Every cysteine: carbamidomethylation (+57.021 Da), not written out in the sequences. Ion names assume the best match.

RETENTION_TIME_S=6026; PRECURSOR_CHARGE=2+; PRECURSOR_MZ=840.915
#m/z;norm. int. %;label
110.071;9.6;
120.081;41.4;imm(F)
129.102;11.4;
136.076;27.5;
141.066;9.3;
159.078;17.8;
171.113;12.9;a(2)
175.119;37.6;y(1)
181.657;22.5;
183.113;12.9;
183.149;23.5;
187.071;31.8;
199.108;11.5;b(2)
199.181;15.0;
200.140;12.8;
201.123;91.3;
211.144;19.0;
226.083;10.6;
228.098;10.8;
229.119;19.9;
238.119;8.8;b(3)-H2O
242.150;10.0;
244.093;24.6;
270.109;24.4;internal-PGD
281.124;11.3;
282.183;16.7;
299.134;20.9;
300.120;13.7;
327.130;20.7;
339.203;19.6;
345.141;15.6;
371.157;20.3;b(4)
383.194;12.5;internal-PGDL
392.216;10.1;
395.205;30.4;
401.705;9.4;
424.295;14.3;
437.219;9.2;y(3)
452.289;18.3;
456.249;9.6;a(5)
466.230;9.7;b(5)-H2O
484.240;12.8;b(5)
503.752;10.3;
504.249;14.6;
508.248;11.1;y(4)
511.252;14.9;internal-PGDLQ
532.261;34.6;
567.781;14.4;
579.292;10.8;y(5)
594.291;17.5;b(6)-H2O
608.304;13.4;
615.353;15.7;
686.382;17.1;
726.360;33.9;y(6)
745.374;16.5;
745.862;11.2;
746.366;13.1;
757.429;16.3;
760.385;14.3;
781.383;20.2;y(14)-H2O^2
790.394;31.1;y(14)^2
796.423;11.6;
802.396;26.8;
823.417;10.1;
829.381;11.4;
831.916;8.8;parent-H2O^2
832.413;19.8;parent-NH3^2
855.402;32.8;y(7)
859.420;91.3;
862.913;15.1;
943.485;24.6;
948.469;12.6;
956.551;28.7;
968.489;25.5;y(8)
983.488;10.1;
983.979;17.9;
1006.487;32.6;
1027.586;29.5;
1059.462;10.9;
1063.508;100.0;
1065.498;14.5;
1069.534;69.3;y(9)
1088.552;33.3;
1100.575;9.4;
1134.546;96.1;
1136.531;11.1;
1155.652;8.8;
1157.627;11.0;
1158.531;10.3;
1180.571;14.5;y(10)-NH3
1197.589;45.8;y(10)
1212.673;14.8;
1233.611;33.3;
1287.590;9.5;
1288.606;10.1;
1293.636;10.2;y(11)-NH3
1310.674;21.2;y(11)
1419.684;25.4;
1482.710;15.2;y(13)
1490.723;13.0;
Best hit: TPGDLQTLEFAAFDR
Certainty: 99%
Elemental formula: C75H113N19O25
Calculated mass: 1679.8155 Da
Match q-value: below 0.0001
Observed mass: 1679.815 Da
Further peaks fit a co-eluting peptide: ADGTPLAGLYAAGEVAGFGGGGVHGYR (3+, m/z 840.75): b(2) 187.071, b(3) 244.093, b(4) 345.141, y(3) 395.205, y(4) 532.261, y(7) 745.374, b(9) 796.423, y(8) 802.396, y(9) 859.420, y(10) 1006.487, y(11) 1063.508, y(12) 1134.546, y(13) 1233.611, y(15) 1419.684, y(16) 1490.723

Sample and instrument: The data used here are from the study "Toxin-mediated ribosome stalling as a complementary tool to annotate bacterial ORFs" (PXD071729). The sample comes from Mycobacterium tuberculosis H37Rv. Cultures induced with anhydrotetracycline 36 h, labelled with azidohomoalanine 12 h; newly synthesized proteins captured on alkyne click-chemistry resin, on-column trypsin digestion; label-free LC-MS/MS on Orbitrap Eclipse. Proteolysis: trypsin. Mass spectrometer: Orbitrap Eclipse.